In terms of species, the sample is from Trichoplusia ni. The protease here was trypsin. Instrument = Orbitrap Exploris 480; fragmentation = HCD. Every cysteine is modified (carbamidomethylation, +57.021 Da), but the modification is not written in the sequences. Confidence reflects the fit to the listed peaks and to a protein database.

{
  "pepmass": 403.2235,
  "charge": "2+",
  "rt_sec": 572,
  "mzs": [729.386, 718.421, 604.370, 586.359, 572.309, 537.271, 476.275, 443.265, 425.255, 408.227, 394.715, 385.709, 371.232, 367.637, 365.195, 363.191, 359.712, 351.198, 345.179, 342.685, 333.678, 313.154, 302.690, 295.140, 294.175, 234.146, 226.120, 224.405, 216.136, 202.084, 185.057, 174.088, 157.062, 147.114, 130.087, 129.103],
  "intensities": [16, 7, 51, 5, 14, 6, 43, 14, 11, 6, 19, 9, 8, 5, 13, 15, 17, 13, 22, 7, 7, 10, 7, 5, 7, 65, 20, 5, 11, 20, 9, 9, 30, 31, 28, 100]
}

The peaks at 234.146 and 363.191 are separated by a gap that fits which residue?
Observed difference: 129.045. Matching residue: glutamate (E). Residue mass: 129.043.

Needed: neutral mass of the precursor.
It comes to 804.432 Da, via (m/z − 1.00728) × 2.

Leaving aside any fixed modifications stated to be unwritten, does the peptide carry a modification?
No modification to report.

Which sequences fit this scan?
1. SNKLESK	0.99

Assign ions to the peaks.
- y1, 147.114
- y2, 234.146
- y3, 363.191
- y4, 476.275
- y5, 604.370
- y5++, 302.690
- y6, 718.421
- y6++, 359.712
- b2, 202.084
- b4, 443.265
- b5, 572.309
- y1-H2O, 129.103
- y1-NH3, 130.087
- y2-H2O, 216.136
- y3-H2O, 345.179
- y5-H2O, 586.359
- y5-NH3++, 294.175
- y6-NH3++, 351.198
- b2-NH3, 185.057
- b3-NH3, 313.154
- b4-H2O, 425.255
- a2, 174.088
- parent-NH3++, 394.715
- internal KLE, 371.232

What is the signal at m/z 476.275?
You are looking at y4 at m/z 476.275, which corresponds to the last 4 residues (LESK), charge 1+.

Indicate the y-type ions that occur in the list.
y1, y2, y3, y4, y5 and y6.